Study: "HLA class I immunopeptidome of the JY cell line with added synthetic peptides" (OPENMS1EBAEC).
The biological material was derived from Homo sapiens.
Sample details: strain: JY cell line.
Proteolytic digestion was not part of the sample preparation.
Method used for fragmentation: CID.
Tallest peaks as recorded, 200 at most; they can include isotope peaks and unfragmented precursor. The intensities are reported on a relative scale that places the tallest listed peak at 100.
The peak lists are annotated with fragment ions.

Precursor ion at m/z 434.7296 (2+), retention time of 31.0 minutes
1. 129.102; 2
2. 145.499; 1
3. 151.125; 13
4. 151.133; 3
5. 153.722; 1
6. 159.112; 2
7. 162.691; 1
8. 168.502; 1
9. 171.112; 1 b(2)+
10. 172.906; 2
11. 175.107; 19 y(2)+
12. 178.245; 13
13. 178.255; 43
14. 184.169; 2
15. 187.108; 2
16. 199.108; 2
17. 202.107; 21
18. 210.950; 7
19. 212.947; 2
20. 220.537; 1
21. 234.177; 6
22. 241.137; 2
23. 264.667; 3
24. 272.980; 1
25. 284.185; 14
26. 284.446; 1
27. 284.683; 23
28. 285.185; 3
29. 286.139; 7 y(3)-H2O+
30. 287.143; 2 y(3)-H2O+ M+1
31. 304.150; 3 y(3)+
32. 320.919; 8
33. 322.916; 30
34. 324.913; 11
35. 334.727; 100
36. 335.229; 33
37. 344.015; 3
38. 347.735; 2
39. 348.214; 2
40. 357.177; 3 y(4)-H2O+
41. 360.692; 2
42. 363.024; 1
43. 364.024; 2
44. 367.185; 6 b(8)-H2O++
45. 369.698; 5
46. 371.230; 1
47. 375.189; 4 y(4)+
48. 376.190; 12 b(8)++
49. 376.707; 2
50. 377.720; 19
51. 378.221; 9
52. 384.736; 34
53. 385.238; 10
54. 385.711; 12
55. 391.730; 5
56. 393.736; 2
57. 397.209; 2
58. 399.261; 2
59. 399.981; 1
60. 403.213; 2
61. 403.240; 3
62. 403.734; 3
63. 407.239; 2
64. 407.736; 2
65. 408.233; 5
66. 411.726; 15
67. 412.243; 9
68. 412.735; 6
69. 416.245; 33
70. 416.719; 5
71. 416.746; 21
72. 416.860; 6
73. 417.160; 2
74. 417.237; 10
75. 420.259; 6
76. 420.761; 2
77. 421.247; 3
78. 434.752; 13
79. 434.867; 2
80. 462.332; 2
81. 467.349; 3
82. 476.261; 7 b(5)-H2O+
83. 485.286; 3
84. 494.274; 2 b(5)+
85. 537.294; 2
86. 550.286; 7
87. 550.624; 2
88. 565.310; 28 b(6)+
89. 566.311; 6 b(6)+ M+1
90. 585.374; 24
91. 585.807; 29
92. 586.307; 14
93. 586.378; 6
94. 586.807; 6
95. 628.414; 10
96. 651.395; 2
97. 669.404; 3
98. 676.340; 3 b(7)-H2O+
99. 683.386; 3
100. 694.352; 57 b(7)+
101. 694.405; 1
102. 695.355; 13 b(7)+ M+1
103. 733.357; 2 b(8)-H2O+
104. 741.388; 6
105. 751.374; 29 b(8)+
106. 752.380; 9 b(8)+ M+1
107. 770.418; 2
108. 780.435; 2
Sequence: GLHSVAEGV [0.99]
Mods: none | Calculated mass: 867.4450 Da | Precursor mass error: -0.4 ppm | Bond coverage: 5 of 8 | Precursor neutral mass: 867.445 Da